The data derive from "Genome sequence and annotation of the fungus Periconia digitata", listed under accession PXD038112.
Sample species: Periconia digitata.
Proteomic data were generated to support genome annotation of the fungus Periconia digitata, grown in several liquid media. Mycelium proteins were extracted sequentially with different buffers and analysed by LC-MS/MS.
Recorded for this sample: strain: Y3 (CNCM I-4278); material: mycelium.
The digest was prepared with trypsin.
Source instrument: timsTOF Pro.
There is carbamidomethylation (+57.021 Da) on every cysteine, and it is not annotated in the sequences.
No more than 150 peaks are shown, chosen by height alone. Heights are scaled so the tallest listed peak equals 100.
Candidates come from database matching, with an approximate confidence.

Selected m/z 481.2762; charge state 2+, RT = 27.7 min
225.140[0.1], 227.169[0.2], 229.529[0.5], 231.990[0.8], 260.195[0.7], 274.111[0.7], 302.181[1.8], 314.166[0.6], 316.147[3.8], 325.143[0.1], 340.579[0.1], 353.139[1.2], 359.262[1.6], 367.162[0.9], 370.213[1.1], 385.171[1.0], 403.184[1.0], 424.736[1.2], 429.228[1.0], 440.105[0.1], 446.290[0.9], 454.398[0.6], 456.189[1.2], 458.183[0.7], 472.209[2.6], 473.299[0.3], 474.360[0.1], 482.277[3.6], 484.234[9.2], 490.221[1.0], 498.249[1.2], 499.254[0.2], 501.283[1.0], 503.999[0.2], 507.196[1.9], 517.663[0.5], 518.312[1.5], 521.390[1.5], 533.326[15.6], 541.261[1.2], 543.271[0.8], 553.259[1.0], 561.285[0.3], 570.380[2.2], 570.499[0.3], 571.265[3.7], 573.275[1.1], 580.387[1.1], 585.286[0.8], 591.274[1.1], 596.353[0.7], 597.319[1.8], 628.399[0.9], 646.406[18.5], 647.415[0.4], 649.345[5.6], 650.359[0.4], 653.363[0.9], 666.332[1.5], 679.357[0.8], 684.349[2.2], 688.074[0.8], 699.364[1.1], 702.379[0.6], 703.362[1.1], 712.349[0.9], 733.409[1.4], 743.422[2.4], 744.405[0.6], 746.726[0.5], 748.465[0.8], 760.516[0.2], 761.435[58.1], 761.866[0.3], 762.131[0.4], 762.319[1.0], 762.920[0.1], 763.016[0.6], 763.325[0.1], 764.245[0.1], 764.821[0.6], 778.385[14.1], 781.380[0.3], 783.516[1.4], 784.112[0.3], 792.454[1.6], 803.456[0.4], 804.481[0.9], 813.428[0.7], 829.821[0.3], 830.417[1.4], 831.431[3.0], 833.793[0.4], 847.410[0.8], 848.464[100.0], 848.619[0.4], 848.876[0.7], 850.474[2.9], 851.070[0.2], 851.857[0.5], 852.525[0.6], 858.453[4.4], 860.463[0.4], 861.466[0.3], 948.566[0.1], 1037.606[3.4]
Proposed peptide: LSDLSSVLK, probability 99%
PTMs: none
Chemical formula: C42H76N10O15
Monoisotopic mass: 960.5492 Da
Precursor error: -11.8 ppm
Matched intensity: 66%
Backbone bonds with an ion: 7 of 8
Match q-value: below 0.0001
Protein: V-type proton ATPase subunit a (PDIGIT_LOCUS3810, A0A9W4U7K6)
Protein's organism: Periconia digitata
Order taken from the database: L8-K9
Explained peaks: y8 = 848.464; y7 = 761.435; y6 = 646.406; y5 = 533.326; b3 = 316.147; y8-NH3 = 831.431; y7-H2O = 743.422; b7-H2O = 684.349; y3 = 359.262; b5-H2O = 498.249; y8²⁺ = 424.736; b4 = 429.228; y4 = 446.290; y6-H2O = 628.399; b6-H2O = 585.286; y2 = 260.195; y7-NH3 = 744.405; y6 iso1 = 647.415; b5-H2O iso1 = 499.254